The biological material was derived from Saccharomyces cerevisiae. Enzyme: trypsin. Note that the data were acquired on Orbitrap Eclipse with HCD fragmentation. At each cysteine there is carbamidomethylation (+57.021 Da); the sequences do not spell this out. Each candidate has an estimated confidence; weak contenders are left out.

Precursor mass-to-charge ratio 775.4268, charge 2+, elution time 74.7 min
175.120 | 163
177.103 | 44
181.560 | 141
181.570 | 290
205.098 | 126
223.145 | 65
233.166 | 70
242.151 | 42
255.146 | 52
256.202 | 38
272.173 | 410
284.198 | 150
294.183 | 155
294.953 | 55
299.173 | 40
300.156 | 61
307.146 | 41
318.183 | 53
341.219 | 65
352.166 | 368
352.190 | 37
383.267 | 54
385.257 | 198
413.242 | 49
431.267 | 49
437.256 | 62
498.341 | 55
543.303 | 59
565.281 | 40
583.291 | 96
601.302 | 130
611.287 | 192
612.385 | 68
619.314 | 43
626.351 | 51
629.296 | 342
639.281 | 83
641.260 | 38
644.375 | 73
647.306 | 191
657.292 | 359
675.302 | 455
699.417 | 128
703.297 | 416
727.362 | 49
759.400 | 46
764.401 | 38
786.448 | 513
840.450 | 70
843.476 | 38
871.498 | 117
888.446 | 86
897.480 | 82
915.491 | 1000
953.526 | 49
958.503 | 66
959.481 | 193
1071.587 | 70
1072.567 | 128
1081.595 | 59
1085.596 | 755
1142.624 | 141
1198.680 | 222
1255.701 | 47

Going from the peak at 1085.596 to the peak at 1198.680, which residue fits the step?
A residue mass of 113.084, that of leucine or isoleucine (L/I), matches the observed gap of 113.084.

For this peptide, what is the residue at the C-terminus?
Residue: arginine (R).

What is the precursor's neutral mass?
Multiplying (m/z − 1.00728) by 2 gives a neutral mass of 1548.839 Da.

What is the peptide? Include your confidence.
FGFLK(ac)ESSNILPR (99%)

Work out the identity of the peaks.
y(8) 915.491, y(9) 1085.596, y(7) 786.448, y(2) 272.173, b(3) 352.166, y(10) 1198.680, y(3) 385.257, y(1) 175.120, int(LK(ac)) 284.198, y(6) 699.417, b(2) 205.098, y(8)-H2O 897.480, y(5) 612.385, int(NIL) 341.219, int(K(ac)E) 300.156, y(9) 2+ 543.303, y(4) 498.341, int(GFL) 318.183, y(2)-NH3 255.146, int(LK(ac)E) 413.242, int(FLK(ac)) 431.267, a(2) 177.103, b(6) 764.401, int(LK(ac)-CO) 256.202

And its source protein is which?
Uncharacterized ABC transporter ATP-binding protein YDR061W (YDR061W, Q12298), residues 70 to 82.